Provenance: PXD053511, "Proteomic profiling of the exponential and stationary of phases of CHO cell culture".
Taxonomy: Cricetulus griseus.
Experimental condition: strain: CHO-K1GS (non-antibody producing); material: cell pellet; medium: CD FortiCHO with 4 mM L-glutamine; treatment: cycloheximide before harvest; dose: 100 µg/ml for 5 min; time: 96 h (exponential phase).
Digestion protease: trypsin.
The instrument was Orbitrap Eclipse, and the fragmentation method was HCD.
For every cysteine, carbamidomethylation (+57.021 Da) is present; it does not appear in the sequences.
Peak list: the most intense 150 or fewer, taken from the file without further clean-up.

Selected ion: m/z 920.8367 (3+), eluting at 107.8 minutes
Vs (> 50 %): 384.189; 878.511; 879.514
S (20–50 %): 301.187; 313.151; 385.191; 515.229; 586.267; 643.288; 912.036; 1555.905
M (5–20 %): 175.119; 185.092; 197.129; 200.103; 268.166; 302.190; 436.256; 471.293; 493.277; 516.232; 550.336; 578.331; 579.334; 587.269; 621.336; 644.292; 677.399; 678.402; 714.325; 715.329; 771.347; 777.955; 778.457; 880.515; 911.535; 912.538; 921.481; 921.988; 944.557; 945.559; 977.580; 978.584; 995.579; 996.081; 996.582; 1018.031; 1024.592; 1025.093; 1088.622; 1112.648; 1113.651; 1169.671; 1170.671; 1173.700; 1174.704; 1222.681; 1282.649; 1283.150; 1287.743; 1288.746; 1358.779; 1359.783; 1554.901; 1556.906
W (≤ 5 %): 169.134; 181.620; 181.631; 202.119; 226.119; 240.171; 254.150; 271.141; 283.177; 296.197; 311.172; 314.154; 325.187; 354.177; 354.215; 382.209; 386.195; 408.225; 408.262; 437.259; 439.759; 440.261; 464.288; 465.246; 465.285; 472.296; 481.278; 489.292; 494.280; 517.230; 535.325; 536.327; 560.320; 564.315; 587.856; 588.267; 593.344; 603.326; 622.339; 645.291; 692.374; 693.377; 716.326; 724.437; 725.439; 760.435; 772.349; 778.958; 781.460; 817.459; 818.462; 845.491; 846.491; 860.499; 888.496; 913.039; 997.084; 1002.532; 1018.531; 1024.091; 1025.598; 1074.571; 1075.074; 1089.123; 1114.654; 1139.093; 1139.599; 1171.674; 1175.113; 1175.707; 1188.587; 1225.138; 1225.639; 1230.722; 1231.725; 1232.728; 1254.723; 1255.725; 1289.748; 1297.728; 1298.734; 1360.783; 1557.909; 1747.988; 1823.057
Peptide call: [+42.0106]-AAQAMAGAGPAPGLPVAGGPVVPGPGVGLPGK
Confidence in the match: very high
Modified residues: acetylation on the N-terminus
Elemental formula: C124H202N34O35S
Matched intensity: 70%
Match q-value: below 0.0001
Precursor neutral mass: 2759.488 Da
Order not fixed by the main ion series: A1-A2, P10-A11, P12-L14, P15-V16, P20-V21, P25-V27, G28-L29, P30-K32
Fragment assignments: 169.134 -> internal PV-CO, 185.092 -> b2, 197.129 -> internal PV, 200.103 -> internal AQ, 226.119 -> internal AGP, 254.150 -> internal GPV, 268.166 -> internal PGL, 271.141 -> internal AQA, 283.177 -> y3-H2O, 296.197 -> internal PVV, 301.187 -> y3, 302.190 -> y3 isotope, 311.172 -> internal GGPV, 313.151 -> b3, 314.154 -> b3 isotope, 325.187 -> internal PVAG, 382.209 -> internal PVAGG, 384.189 -> b4, 385.191 -> b4 isotope, 386.195 -> b4 2nd isotope, 408.225 -> internal PGPGV, 436.256 -> internal PAPGL, 437.259 -> internal PAPGL isotope, 439.759 -> y10²⁺, 440.261 -> y10²⁺ isotope, 464.288 -> internal PGLPV, 465.246 -> internal PGPGVG, 471.293 -> y5, 472.296 -> y5 isotope, 489.292 -> y11²⁺, 515.229 -> b5, 516.232 -> b5 isotope, 535.325 -> internal PGLPVA, 536.327 -> internal PGLPVA isotope, 586.267 -> b6, 587.269 -> b6 isotope, 588.267 -> b6 2nd isotope, 643.288 -> b7, 644.292 -> b7 isotope, 645.291 -> b7 2nd isotope, 714.325 -> b8, 715.329 -> b8 isotope, 716.326 -> b8 2nd isotope, 724.437 -> y8, 725.439 -> y8 isotope, 771.347 -> b9, 772.349 -> b9 isotope, 777.955 -> y18²⁺, 778.457 -> y18²⁺ isotope, 778.958 -> y18²⁺ 2nd isotope, 781.460 -> y9, 878.511 -> y10, 879.514 -> y10 isotope, 880.515 -> y10 2nd isotope, 911.535 -> y21²⁺, 912.036 -> y21²⁺ isotope, 912.538 -> y21²⁺ 2nd isotope, 913.039 -> y21²⁺ 3rd isotope, 977.580 -> y11, 978.584 -> y11 isotope, 995.579 -> y23²⁺, 1024.091 -> y24²⁺, 1024.592 -> y24²⁺ isotope, 1025.093 -> y24²⁺ 2nd isotope, 1025.598 -> y24²⁺ 3rd isotope, 1173.700 -> y13, 1174.704 -> y13 isotope, 1175.707 -> y13 2nd isotope, 1188.587 -> b14-H2O, 1230.722 -> y14, 1231.725 -> y14 isotope, 1232.728 -> y14 2nd isotope, 1287.743 -> y15, 1288.746 -> y15 isotope, 1289.748 -> y15 2nd isotope, 1358.779 -> y16, 1359.783 -> y16 isotope, 1360.783 -> y16 2nd isotope, 1554.901 -> y18